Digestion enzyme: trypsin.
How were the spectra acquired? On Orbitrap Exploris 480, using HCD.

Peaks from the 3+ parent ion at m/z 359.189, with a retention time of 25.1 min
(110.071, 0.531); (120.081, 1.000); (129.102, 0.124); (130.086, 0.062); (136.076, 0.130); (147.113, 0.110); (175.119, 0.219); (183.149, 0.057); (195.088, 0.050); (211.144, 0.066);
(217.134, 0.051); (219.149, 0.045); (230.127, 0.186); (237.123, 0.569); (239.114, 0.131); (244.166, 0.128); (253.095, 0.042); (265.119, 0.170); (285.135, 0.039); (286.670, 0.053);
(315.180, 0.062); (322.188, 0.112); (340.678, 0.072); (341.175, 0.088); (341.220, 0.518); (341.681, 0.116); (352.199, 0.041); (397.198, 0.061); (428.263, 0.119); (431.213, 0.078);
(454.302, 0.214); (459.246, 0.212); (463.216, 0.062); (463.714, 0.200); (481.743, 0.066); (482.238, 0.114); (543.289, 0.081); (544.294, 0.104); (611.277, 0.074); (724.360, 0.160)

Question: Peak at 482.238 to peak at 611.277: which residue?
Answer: The distance between the peaks is 129.039, which fits the residue mass of glutamate (E), 129.043.

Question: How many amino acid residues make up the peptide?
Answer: 9 amino acid residues.

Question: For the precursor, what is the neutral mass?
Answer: The neutral mass is 1074.545 Da, from (m/z − 1.00728) × 3.

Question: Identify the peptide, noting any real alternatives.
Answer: ITHLEGSYR [0.99]

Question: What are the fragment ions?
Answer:
175.119 → y1
482.238 → y4
611.277 → y5
724.360 → y6
431.213 → y7(2+)
481.743 → y8(2+)
352.199 → b3
110.071 → imm(H)
136.076 → imm(Y)